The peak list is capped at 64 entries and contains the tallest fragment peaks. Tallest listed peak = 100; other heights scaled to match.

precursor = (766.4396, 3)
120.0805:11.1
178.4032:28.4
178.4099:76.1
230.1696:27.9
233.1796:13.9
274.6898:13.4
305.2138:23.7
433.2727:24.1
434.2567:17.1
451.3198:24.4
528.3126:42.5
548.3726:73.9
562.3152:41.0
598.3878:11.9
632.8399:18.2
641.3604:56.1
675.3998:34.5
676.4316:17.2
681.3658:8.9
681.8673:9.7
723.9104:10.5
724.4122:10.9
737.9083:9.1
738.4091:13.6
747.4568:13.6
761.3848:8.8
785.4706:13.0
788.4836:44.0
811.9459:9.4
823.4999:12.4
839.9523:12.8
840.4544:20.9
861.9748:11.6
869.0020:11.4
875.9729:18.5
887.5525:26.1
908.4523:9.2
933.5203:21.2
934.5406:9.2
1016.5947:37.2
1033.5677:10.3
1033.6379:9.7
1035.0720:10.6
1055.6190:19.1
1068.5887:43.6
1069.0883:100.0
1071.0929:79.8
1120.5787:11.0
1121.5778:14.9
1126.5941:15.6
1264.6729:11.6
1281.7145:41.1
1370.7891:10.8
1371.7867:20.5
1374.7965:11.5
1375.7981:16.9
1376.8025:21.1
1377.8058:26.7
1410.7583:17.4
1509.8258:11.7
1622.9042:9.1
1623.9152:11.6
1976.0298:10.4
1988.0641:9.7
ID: (tmtpro)-QEILVEPEPLFGAPK(tmtpro) with a sodium ion in place of a proton (+21.982 Da); the site is not settled
Est. probability: 90%
Not ruled out: none found
From protein: UBX domain-containing protein 7 (UBXN7, O94888)
Position in protein: 85-99
Species: Homo sapiens
Identified fragments:
| m/z | ion |
|---|---|
| 548.3726 | y2 |
| 641.3604 | y9^2+ |
| 788.4836 | b4 |
| 1281.7145 | y9 |
| 562.3152 | b2 |
| 1016.5947 | b6 |
| 675.3998 | b3 |
| 887.5525 | b5 |
| 451.3198 | y1 |
| 433.2727 | b1 |
| 305.2138 | intact tag |
| 1410.7583 | y10 |
| 676.4316 | y4 |
| 274.6898 | y2^2+ |
| 823.4999 | y5 |
| 1509.8258 | y11 |
| 1623.9152 | y12 13C |
| 1264.6729 | b8 |
| 120.0805 | imm(F) |
| 1033.6379 | y7 |
| 1622.9042 | y12 |

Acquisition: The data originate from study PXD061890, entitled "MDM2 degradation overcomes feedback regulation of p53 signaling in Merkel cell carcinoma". Sample organism: Homo sapiens. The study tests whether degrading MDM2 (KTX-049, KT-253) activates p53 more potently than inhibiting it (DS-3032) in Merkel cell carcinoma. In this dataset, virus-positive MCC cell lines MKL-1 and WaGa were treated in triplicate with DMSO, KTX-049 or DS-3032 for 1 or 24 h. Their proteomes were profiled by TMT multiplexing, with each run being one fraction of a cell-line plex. Protein digestion was performed with trypsin. Peptides were fragmented with HCD and the spectra were recorded on Orbitrap Fusion Lumos.